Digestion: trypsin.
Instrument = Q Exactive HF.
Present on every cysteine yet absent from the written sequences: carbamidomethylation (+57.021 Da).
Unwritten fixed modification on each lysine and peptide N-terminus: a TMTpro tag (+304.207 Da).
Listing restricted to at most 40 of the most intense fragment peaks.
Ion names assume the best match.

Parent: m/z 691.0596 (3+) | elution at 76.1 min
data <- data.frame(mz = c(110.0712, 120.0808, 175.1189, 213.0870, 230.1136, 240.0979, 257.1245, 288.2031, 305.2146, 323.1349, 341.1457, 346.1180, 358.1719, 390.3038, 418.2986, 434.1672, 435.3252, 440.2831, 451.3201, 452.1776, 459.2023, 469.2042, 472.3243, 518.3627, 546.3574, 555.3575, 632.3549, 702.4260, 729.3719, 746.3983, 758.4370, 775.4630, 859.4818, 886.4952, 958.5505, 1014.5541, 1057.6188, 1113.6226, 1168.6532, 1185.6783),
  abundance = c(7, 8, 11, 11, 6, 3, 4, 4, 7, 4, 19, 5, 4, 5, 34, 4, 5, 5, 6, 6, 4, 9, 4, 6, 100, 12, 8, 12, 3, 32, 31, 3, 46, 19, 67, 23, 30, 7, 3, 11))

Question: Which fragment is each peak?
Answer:
ion	m/z
y1 +R	175.1189
y2 +I	288.2031
y4 +AI	472.3243
y5 +C	632.3549
y6 +N	746.3983
y7 +I	859.4818
y8 +V	958.5505
y9 +V	1057.6188
y10 +Q	1185.6783
b1 +L	418.2986
b2 +Q	546.3574
b4 +PD	758.4370
b5 +Q	886.4952
b6 +Q	1014.5541
b7 +V	1113.6226
y6-NH3	729.3719
y10-NH3	1168.6532
a1	390.3038
a2	518.3627
internal PD	213.0870
internal QQ	257.1245
internal QPD	341.1457
internal NCA	346.1180
internal INCA	459.2023
internal QPDQ	469.2042
whole tag	305.2146

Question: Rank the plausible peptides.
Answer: LQPDQQVVINCAIIR
Assignment confidence: 99%

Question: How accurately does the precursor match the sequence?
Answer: Error -0.5 ppm vs. calculated m/z 691.0600.

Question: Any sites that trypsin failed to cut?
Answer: Missed cleavages: none.

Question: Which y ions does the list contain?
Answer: y1, y2, y4, y5, y6, y7, y8, y9 and y10.